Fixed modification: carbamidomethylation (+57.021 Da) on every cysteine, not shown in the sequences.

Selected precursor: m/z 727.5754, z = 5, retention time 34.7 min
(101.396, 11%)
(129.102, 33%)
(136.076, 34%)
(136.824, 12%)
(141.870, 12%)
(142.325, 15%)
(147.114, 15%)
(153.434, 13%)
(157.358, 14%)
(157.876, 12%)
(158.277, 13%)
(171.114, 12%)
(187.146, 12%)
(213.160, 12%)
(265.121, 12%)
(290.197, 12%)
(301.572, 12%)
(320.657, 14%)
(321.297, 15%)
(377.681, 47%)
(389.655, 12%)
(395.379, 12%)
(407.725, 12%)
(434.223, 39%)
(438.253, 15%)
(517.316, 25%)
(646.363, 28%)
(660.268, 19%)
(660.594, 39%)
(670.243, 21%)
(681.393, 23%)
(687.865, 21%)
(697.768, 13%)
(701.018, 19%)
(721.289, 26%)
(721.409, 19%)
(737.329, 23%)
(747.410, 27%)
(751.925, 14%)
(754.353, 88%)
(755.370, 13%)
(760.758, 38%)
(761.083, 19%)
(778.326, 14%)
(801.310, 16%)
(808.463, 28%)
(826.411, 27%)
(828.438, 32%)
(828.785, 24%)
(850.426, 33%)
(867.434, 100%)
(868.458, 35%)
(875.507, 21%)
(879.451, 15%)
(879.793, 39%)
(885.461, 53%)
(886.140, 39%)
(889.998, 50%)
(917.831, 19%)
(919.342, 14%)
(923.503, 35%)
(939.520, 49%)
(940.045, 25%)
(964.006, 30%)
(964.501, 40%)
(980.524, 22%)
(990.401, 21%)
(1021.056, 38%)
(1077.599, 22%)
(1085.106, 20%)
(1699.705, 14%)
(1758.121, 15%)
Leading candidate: NPQREEIIGNGEQQYVYLKDGDVIKTEGATLR
ID confidence: 90%
Calculated mass: 3632.8435 Da
Bond coverage: 15 of 31
Protein match: Endoribonuclease LACTB2 (LACTB2, Q53H82)
Residues: 107-138
Protein's organism: Homo sapiens
Measured neutral mass: 3632.841 Da
Peak identities:
b7: 867.434
b6: 754.353
y24(3+): 885.461
y16(2+): 889.998
y17(2+): 939.520
b6(2+): 377.681
b7(2+): 434.223
y18(2+): 1021.056
immonium Y: 136.076
b7-NH3: 850.426
y22(3+): 828.438
y6: 646.363
y15(2+): 808.463
y7: 747.410
y5: 517.316
b6-NH3: 737.329
b8: 980.524
y8: 875.507
y13(2+): 687.865
y19(2+): 1085.106
y8(2+): 438.253
y14(2+): 751.925
internal VI: 213.160
internal IG: 171.114

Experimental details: The sample was sourced from Homo sapiens. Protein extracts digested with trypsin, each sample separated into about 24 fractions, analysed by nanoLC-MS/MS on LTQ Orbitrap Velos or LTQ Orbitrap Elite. The digest was prepared with trypsin. Acquired with HCD fragmentation.